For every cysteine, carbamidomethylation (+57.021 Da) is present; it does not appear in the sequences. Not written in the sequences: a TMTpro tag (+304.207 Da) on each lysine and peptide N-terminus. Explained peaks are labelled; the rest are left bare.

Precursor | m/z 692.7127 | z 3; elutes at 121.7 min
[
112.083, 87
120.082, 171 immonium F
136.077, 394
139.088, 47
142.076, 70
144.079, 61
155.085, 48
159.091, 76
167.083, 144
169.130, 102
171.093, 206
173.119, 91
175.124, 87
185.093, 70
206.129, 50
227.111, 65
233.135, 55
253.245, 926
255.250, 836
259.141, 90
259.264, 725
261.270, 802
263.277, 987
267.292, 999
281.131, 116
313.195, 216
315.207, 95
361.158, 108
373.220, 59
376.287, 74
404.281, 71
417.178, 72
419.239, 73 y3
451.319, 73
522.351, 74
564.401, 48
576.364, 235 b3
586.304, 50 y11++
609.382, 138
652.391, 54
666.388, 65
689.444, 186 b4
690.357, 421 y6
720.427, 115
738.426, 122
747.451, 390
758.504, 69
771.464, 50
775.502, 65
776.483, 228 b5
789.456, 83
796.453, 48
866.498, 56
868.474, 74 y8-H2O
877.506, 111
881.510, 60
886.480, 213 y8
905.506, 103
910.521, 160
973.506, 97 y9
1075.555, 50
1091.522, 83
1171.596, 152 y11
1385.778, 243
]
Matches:
  SALLSEPTSPVPSSPFR (0.99)
Modified residues: only the fixed ones | Elemental formula: C87[13C]7H151N21[15N]2O29 | Calculated monoisotopic mass: 2075.1224 Da | Precursor mass error: -2.9 ppm | Intensity explained: 16% | Bond coverage: 8 of 16 | Order not shown by the fragments: S1-L3, P7-T8, P10-V11, P12-S14, P15-R17
Looks chimeric with: VITEYLNAQESAK, 3+, precursor 692.06. Ions: y1 451.319, y2 522.351, y3 609.382, y4 738.426, b4 747.451, b5 910.521

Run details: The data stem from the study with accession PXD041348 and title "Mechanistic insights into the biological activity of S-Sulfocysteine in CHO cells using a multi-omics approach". Species of origin: Cricetulus griseus. Sample conditions: run type: fraction series; strain: CHO-K1 GS; material: cells; extract: tryptic peptides, high pH reversed-phase fraction; fraction: fraction 3. For digestion, trypsin was used. Acquisition instrument: timsTOF Pro.